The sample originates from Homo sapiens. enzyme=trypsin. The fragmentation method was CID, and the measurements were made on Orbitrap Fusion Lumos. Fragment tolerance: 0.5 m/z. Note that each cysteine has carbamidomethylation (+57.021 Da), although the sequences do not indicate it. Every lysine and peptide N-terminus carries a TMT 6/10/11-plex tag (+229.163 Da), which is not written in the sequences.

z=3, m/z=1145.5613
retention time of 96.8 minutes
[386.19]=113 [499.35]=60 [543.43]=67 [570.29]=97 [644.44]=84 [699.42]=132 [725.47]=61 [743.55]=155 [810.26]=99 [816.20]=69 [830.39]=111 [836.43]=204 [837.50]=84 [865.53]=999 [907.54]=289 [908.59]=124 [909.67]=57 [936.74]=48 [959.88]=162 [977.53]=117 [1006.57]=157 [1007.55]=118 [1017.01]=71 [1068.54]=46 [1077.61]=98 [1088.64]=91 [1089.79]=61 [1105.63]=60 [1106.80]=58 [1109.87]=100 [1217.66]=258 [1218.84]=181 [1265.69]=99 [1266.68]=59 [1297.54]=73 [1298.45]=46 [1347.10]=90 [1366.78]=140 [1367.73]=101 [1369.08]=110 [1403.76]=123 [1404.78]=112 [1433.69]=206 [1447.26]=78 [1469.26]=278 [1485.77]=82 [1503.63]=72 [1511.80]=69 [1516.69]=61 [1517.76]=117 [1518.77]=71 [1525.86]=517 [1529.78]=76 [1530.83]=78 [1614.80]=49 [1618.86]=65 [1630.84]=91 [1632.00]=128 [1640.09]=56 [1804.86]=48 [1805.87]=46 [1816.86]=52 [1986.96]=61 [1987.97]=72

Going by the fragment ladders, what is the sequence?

The neutral mass of the precursor (m/z 1145.5613, 3+) is 3433.662 Da.

y series | from C-terminus | start H2O + H+ (19.018):
y? 386.19: +367.17 = residues left unassigned
y? 499.35: +113.16 = L/I
y? 570.29: +70.94 = A
y? 699.42: +129.13 = E
y? 836.43: +137.01 = H
y? 907.54: +71.11 = A
y? 1006.57: +99.03 = V
y? 1105.63: +99.06 = V
y? 1265.69: +160.06 = C(+57.02)
y? 1366.78: +101.09 = T
y? 1529.78: +163.00 = Y
y? 1630.84: +101.06 = T
y? 1816.86: +186.02 = perhaps W, or A + D, or E + G, or S + V (order unknown)
Delta (MH+ - last y): 1617.81 = residues left unassigned

b fragments, read from the N-terminus, starting with one proton (1.007):
b? 543.43: +542.42 = residues left unassigned
b? 644.44: +101.01 = T
b? 743.55: +99.11 = V
b? 1088.64: +345.09 = residues left unassigned
b? 1217.66: +129.02 = E
b? 1403.76: +186.10 = W
b? 1517.76: +114.00 = N
b? 1618.86: +101.10 = T
b? 1804.86: +186.00 = perhaps W, or A + D, or E + G, or S + V (order unknown)

Putting the steps together: [542.42 Da]TV[345.09 Da]EWNT[186.00 Da]TYTCVVAHEAL[367.17 Da]. This is not a full sequence. Each L may be isoleucine.

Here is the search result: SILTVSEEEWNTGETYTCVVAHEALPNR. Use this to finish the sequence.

542.42 Da is [TMT6plex]-SIL, whose residues add up to 542.363.
345.09 Da is SEE, whose residues add up to 345.117.
186.00 Da is GE, whose residues add up to 186.064.
367.17 Da is PNR, whose residues add up to 367.197.
The peptide's calculated mass is 3433.666 Da.

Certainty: 0.99
Marked peaks: y3 at 386.19; y4 at 499.35; y5 at 570.29; y6 at 699.42; y7 at 836.43; y8 at 907.54; y9 at 1006.57; y10 at 1105.63; y11 at 1265.69; y12 at 1366.78; y13 at 1529.78; y14 at 1630.84; y14^2 at 816.20; y16 at 1816.86; y17^2 at 959.88; y19^2 at 1109.87; b3 at 543.43; b4 at 644.44; b5 at 743.55; b8 at 1088.64; b9 at 1217.66; b10 at 1403.76; b11 at 1517.76; b12 at 1618.86; b14 at 1804.86; b22^2 at 1369.08; y13-H2O at 1511.80; b5-H2O at 725.47; y7 isotope at 837.50; y8 isotope at 908.59; y9 isotope at 1007.55; b8 isotope at 1089.79; b9 isotope at 1218.84; y11 isotope at 1266.68; y12 isotope at 1367.73; b10 isotope at 1404.78; b11 isotope at 1518.77; y13 isotope at 1530.83; b14 isotope at 1805.87